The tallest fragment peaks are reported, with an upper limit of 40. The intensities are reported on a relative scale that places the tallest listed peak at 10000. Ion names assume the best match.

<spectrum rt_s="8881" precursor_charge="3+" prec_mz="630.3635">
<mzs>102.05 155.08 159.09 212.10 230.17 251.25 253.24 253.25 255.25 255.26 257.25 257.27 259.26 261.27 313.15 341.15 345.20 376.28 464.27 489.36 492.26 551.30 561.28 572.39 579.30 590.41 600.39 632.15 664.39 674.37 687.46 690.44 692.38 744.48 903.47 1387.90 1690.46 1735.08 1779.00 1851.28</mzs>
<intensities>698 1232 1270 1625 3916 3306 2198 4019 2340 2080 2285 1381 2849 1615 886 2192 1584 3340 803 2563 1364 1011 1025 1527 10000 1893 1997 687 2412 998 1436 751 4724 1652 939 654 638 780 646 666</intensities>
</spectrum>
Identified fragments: 102.05 = imm(E) | 155.08 = internal PG | 212.10 = internal PGG | 230.17 = cleaved tag | 341.15 = internal PGGE | 345.20 = b1 | 376.28 = y1 | 464.27 = a2 | 489.36 = y2 | 492.26 = b2 | 551.30 = a3 | 561.28 = b3-18 | 572.39 = y3-18 | 579.30 = b3 | 590.41 = y3 | 664.39 = a4 | 674.37 = b4-18 | 687.46 = y4 | 692.38 = b4 | 744.48 = y5 | 903.47 = b7
Peptide call: [TMT6plex]-DFSIPGGELGPTLK[TMT6plex]
Confidence in the match: near certain
Alternative assignments: -
Calculated mass: 1888.0712 Da
Precursor error: -1.3 ppm
Explained intensity: 60%
Backbone bonds with an ion: 10 of 13
From protein: long-chain-fatty-acid--CoA ligase (MGAL_10B048638, A0A8B6BSQ7)
Protein's organism: Mytilus galloprovincialis
Observed mass: 1888.069 Da
Residues the ladder does not order: P5-G7, E8-L9

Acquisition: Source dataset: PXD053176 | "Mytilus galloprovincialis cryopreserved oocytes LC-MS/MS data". The sample material stems from Mytilus galloprovincialis. The protein sample was treated with trypsin for digestion. The instrument in this experiment was LTQ Orbitrap Elite.